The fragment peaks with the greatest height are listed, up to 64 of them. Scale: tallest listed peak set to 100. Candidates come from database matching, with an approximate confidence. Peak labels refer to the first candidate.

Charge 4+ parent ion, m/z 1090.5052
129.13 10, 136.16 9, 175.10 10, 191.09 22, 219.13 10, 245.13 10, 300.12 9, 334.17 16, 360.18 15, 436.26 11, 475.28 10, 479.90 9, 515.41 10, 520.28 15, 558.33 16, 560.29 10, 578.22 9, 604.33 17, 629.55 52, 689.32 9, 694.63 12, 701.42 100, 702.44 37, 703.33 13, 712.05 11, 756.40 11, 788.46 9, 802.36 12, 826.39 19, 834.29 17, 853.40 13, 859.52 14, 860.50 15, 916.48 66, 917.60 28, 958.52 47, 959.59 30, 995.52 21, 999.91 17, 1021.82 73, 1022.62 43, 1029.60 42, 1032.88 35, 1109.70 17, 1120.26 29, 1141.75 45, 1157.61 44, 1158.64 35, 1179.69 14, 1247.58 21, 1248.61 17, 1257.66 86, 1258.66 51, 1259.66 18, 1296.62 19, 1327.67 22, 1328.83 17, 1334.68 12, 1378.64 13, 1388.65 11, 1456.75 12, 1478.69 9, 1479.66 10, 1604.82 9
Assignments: y5 520.28, y9 958.52, y9 2+ 479.90, y10 1029.60, y10 2+ 515.41, y12 1257.66, y12 2+ 629.55, y13 1388.65, y29 3+ 1021.82, y33 3+ 1179.69, b2 219.13, b3 334.17, b5 578.22, b11 1296.62, y1-H2O 129.13, b5-H2O 560.29, b6-H2O 689.32, b21-H2O 2+ 1157.61, a2 191.09, immonium Y 136.16, y9 iso1 959.59, y12 iso1 1258.66
Hits:
1) AFDEDEDDPYVPM(ox)RPGVATPLVSSSDYMPMAPQNVSASKK as its M+1 isotope	0.40
2) AFDEDEDDPYVPMRPGVATPLVSSSDYM(ox)PMAPQNVSASKK as its M+1 isotope	0.40
3) AFDEDEDDPYVPMRP(ox)GVATPLVSSSDYMPMAPQNVSASKK as its M+1 isotope	0.05

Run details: Species sampled: Homo sapiens. The digest was prepared with trypsin. The measurements used Orbitrap Fusion as the mass spectrometer and HCD for fragmentation. MS2 resolution: low (0.5 m/z tolerance).